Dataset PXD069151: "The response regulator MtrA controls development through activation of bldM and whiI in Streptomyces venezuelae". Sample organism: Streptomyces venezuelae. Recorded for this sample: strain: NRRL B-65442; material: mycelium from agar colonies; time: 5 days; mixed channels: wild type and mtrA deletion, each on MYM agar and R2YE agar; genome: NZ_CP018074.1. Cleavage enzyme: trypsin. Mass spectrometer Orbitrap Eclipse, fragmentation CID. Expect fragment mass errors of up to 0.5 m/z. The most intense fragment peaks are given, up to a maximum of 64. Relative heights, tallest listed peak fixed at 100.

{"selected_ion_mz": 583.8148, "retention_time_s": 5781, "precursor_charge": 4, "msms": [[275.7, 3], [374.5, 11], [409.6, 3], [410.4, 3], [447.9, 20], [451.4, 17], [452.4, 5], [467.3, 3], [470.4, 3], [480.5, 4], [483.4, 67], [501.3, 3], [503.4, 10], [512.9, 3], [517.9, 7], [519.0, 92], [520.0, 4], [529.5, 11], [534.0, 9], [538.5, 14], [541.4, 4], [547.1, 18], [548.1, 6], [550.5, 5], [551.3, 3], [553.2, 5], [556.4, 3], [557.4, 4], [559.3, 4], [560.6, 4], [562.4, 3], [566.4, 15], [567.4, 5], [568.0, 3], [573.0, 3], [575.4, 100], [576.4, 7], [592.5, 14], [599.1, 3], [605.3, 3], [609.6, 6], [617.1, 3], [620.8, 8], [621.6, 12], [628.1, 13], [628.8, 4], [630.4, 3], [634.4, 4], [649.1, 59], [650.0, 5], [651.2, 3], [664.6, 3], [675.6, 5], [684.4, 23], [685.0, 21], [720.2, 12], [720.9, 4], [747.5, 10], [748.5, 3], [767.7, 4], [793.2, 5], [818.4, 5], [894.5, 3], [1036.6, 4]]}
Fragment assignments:
y1 451.4
y2 538.5
y7(2+) 503.4
y8(2+) 547.1
y9(2+) 575.4
y10(2+) 649.1
y11(2+) 684.4
y12(2+) 720.2
b4 747.5
b4(2+) 374.5
b5 894.5
b5(2+) 447.9
b6(2+) 483.4
b7 1036.6
b7(2+) 519.0
b8(2+) 592.5
b9(2+) 620.8
y9-18(2+) 566.4
b2-18 529.5
y1+i 452.4
b4+i 748.5
First choice: [+304.2071]-ELEAFAAFGSD[-18.0106]LDAASK[+304.2071] - tentative, 40% or [+304.2071]-ELEAFAAFGSDLD[-18.0106]AASK[+304.2071] - tentative, 40% or [+304.2071]-ELEAFAAFGS[-18.0106]DLDAASK[+304.2071] - speculative, 5% or none of these - speculative, 15%
Source protein: ATP synthase subunit alpha (atpA, A0A5P2ANE4)
Location: 403-419
Measured neutral mass: 2331.230 Da